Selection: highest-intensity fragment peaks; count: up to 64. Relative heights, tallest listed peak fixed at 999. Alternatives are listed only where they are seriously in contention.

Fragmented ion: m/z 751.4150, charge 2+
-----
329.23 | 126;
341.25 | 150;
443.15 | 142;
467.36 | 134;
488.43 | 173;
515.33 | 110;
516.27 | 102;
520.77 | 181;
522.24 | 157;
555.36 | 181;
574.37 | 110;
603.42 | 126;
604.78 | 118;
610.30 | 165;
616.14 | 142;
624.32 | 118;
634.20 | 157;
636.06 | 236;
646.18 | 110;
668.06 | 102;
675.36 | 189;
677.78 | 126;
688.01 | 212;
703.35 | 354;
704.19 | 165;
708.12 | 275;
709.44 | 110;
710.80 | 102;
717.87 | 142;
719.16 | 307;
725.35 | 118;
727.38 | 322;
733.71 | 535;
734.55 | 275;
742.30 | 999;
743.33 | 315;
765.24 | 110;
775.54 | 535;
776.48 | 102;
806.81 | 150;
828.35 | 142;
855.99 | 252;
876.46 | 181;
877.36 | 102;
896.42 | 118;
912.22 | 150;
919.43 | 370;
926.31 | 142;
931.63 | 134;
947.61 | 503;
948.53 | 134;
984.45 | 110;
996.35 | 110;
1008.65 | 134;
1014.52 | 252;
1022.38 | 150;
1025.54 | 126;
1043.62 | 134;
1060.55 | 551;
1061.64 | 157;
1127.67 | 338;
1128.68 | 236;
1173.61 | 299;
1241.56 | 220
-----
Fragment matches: 488.43 is y(4) | 603.42 is y(5) +D | 775.54 is y(7) +AT | 876.46 is y(8) +T | 947.61 is y(9) +A | 1060.55 is y(10) +I | 1173.61 is y(11) +I | 329.23 is b(3) +TIN | 555.36 is b(5) +II | 727.38 is b(7) +AT | 1014.52 is b(10) +ATD | 1127.67 is b(11) +I | 709.44 is b(7)-H2O | 742.30 is precursor-H2O 2+ | 776.48 is y(7) isotope | 877.36 is y(8) isotope | 948.53 is y(9) isotope | 1061.64 is y(10) isotope | 1128.68 is b(11) isotope
Candidate sequences:
  TINIIATATDINNK (0.99)
Elemental formula: C64H112N18O23
Monoisotopic mass: 1500.8148 Da
Mass error: +0.4 ppm
Matched intensity: 41%
Bonds covered: 8 of 13
Neutral mass: 1500.815 Da
Order not shown by the fragments: T1-N3, A8-T9, N12-K14

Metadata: Organisms in this study: Bathymodiolus thermophilus and Bathymodiolus azoricus. Sample conditions: material: gill tissue. Proteins were proteolysed with trypsin. Fragment m/z values are accurate only to about 0.5.